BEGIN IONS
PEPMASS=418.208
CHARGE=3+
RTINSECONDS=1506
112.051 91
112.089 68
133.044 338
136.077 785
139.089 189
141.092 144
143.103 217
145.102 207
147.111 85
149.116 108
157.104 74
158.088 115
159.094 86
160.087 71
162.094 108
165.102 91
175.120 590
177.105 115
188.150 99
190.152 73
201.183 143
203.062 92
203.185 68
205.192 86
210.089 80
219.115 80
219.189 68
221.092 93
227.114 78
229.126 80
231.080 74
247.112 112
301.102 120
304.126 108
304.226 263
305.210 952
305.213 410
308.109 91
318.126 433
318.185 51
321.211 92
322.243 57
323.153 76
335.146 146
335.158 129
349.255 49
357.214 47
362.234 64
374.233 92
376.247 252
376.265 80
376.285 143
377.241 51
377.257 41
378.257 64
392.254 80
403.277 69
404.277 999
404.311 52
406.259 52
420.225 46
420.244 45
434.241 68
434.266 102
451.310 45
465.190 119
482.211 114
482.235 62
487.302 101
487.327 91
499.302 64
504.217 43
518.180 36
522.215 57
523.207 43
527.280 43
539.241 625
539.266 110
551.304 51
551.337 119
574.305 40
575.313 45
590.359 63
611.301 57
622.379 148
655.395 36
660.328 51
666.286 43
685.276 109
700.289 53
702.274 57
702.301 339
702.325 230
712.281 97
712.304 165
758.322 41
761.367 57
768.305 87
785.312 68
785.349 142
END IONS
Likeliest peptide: [iTRAQ8plex]-VM[Oxidation]YGFC[Carbamidomethyl]R
Estimated probability: 99%
Other contenders: -
PTMs: an iTRAQ 8-plex tag on the N-terminus, oxidation on M2 and carbamidomethylation on C6; Molecular formula: C48[13C]7H85N14[15N]O14S2; Matched intensity: 42%; Bond coverage: 6 of 6; Neutral mass: 1251.602 Da; Order taken from the database: none
Annotated peaks:
m/z 133.044: imm. C(cam)
m/z 136.077: imm. Y
m/z 175.120: y1
m/z 305.210: intact tag
m/z 318.126: y2-NH3
m/z 335.146: y2
m/z 376.285: a1
m/z 404.277: b1
m/z 465.190: y3-NH3
m/z 482.211: y3
m/z 522.215: y4-NH3
m/z 539.241: y4
m/z 551.304: b2
m/z 685.276: y5-NH3
m/z 702.301: y5

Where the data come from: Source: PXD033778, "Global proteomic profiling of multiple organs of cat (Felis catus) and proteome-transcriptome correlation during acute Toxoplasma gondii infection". Sample source (organism): Felis catus. The sample: time: 7 days post-infection. The protease used was trypsin. The data come from TripleTOF 5600.